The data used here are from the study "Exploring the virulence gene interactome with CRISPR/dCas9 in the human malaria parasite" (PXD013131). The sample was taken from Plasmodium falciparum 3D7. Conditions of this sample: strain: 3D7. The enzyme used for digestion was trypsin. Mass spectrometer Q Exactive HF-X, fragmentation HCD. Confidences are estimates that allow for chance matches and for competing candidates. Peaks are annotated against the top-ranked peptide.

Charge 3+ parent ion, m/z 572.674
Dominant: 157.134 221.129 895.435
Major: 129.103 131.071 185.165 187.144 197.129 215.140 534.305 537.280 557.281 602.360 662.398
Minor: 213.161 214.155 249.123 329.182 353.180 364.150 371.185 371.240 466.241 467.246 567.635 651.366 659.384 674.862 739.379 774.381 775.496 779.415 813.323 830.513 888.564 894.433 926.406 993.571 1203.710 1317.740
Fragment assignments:
mz,ion
830.513,y7+
993.571,y8+
1203.710,y10+
602.360,y10++
1317.740,y11+
659.384,y11++
129.103,y1-H2O+
157.134,a2+
329.182,TLN internal
Hits:
- AITLNPLYQNSLIKK	strong
Molecular formula: C79H134N20O22 | Calculated mass: 1714.9982 Da | Share of listed intensity explained: 28% | Cleavages seen: 4 of 14 | Source protein: UVB-resistance protein UVR8 homologue (PF3D7_1137400, Q8IHZ1) | Residues: 335-349 | Taxon: Plasmodium falciparum | Neutral mass: 1715.000 Da | Stretches of unproven order: A1-L4, P6-L7, Q9-K15